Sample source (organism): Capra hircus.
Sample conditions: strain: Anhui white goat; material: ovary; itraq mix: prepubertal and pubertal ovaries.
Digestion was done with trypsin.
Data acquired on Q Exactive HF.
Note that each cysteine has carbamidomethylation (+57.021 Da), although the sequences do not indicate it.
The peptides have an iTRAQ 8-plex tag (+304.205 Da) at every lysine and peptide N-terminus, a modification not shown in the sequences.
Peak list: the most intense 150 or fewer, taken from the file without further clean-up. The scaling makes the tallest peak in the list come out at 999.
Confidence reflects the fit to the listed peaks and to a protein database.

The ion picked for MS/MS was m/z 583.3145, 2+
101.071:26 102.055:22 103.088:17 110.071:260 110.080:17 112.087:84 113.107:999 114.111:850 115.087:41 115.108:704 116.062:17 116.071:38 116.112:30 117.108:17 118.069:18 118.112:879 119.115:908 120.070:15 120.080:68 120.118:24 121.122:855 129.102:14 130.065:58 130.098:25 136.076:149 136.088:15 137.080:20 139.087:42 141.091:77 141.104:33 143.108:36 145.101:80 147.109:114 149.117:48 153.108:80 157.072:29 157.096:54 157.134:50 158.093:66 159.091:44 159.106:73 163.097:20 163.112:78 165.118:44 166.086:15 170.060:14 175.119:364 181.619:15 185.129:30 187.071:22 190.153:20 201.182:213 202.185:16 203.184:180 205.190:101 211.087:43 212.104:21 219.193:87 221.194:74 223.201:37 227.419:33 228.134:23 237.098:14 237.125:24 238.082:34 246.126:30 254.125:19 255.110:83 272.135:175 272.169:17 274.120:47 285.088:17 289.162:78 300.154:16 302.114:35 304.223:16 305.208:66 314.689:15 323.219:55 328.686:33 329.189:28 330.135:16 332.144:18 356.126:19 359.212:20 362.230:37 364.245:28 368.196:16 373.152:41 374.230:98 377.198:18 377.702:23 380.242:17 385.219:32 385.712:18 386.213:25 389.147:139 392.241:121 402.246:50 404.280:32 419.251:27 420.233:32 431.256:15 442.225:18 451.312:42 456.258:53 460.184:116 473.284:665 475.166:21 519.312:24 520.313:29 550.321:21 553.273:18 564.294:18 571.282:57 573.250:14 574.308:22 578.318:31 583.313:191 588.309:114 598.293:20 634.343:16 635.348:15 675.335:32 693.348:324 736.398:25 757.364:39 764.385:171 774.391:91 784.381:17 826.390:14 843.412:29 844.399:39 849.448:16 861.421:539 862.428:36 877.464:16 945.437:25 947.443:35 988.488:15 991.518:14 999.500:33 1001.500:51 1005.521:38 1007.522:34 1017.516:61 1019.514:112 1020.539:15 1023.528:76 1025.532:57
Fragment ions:
imm R-NH3	112.087
reporter ion	113.107
reporter ion	114.111
reporter ion	115.108
reporter ion	116.112
reporter ion	117.108
reporter ion	118.112
reporter ion	119.115
reporter ion	120.118
reporter ion	121.122
y1-NH3	158.093
imm W	159.091
y1	175.119
y2-NH3	272.135
y2	289.162
int DAI	300.154
a1	364.245
int WDA	373.152
y3-NH3	385.219
b1	392.241
y3	402.246
y4-NH3	456.258
y4	473.284
a2	550.321
y5-NH3	571.282
parent-H2O++	574.308
b2	578.318
parent++	583.313
y5	588.309
b3-H2O	675.335
b3	693.348
y6-NH3	757.364
b4	764.385
y6	774.391
b5	877.464
b6	991.518
Best hit: SWDAINR - possible; alternatively SWDALNR - possible